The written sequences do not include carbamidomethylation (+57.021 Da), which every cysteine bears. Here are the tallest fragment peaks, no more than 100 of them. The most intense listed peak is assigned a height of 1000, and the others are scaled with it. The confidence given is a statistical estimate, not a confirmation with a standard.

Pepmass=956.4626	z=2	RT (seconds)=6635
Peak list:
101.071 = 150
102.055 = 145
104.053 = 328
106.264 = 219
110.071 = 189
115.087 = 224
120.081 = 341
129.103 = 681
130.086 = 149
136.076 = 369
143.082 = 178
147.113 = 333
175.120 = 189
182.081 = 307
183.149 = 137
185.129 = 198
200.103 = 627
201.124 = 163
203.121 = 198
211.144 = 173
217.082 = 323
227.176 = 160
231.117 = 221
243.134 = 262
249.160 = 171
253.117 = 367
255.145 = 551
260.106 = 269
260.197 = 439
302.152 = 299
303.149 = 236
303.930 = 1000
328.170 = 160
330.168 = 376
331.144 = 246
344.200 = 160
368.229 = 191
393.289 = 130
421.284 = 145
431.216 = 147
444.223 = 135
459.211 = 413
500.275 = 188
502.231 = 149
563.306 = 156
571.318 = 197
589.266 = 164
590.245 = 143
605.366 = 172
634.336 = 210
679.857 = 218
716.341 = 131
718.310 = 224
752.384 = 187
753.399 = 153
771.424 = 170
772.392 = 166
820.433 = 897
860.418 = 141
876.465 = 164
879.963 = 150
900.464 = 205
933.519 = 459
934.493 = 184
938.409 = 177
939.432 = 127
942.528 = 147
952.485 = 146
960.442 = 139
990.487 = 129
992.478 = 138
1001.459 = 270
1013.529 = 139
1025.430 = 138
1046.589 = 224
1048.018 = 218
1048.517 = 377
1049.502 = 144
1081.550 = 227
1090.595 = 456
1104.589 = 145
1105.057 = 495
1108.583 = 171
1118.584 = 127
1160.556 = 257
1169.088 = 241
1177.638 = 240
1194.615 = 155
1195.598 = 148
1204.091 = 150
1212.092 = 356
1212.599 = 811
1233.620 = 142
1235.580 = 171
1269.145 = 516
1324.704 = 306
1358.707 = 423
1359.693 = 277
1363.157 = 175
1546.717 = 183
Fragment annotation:
182.081: y1+
253.117: y2+
752.384: y6+
952.485: y8+
1081.550: y9+
1194.615: y10+
217.082: b2+
330.168: b3+
459.211: b4+
590.245: b5+
718.310: b6+
960.442: b8+
1160.556: b10+
1546.717: b13+
934.493: y8-H2O+
431.216: a4+
101.071: Q immonium
102.055: E immonium
104.053: M immonium
136.076: Y immonium
Proposed peptide: TDLEMQIESLKEELAY - very high, 99%
Modified residues: none
Elemental formula: C83H134N18O31S
Calculated mass: 1910.9183 Da
Bonds covered: 11 of 15
Protein match: Keratin, type I cytoskeletal 19 (Krt19, P19001)
Species: Mus musculus
Precursor neutral mass: 1910.911 Da
Termini: one end was not made by the enzyme
Residues whose order the peaks leave open: T1-D2, S9-L10, K11-E13

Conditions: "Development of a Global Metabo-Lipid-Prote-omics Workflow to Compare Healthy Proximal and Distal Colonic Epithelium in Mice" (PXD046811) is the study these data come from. Sample from Mus musculus. The protein sample was treated with trypsin for digestion. Run on Q Exactive HF-X, fragmented with HCD.